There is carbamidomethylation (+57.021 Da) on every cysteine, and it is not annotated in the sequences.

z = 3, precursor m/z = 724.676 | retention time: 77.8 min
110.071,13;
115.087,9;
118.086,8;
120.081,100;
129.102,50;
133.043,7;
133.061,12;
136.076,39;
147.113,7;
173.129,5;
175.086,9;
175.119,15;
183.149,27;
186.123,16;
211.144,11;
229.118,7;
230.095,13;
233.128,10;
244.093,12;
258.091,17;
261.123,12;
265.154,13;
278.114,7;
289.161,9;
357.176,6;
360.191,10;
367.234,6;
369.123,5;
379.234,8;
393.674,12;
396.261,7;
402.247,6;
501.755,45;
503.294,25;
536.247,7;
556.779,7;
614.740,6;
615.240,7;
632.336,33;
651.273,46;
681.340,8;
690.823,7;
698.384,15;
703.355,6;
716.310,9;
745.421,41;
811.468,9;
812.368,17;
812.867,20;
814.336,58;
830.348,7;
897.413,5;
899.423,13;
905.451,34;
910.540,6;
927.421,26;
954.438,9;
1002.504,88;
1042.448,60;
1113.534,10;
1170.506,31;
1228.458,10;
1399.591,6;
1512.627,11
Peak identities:
175.119	y1+ +R
289.161	y2+ +N
402.247	y3+ +I
503.294	y4+ +T
632.336	y5+ +E
745.421	y6+ +L
905.451	y7+ +C
1002.504	y8+ +P
501.755	y8++
536.247	b4+
651.273	b5+ +D
814.336	b6+ +Y
927.421	b7+ +L
1042.448	b8+ +D
1170.506	b9+ +Q
1113.534	y9-NH3+
556.779	y9-H2O++
899.423	a7+
229.118	int. LD
230.095	int. PC-CO
244.093	int. DQ
258.091	int. PC
357.176	int. LDQ
133.043	Imm-C(cam)
136.076	Imm-Y
Possible peptides: {"YRTDDYLDQPCLETINR": "99%"}
Mods: only the fixed ones; Molecular formula: C92H142N26O33S; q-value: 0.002; Source protein: Rab GDP dissociation inhibitor alpha (GDI1, P21856); Observed mass: 2171.006 Da; Stretches of unproven order: Y1-D4

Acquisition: Species sampled: Bos taurus. Sample details: material: rod outer segment membranes. Digestion: trypsin. MS2 spectra: HCD, acquired on Orbitrap Exploris 480.